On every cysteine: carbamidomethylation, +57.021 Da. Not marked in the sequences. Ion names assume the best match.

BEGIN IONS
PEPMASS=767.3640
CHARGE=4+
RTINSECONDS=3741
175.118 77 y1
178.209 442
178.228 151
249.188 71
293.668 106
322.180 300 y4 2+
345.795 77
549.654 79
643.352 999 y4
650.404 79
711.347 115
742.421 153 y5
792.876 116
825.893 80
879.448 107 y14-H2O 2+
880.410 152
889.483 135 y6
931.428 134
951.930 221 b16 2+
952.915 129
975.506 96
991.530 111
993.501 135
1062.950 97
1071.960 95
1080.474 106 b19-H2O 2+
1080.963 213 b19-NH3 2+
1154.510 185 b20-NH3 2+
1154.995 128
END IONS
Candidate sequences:
1. MSSEMHSLHNHLQSPWSTSFVPEK(gg)R 0.60
2. other 0.40

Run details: Taxonomy: Homo sapiens. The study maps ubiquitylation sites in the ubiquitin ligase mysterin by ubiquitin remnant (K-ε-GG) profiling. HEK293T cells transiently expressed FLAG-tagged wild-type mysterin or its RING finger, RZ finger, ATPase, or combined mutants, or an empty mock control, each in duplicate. Sample conditions: strain: HEK293T; material: cells; genotype: mysterin RING finger mutant (H4014N) overexpression; extract: K-ε-GG ubiquitin remnant peptide enrichment. Proteins were digested with trypsin. Acquisition details: instrument Orbitrap Fusion Lumos, fragmentation HCD.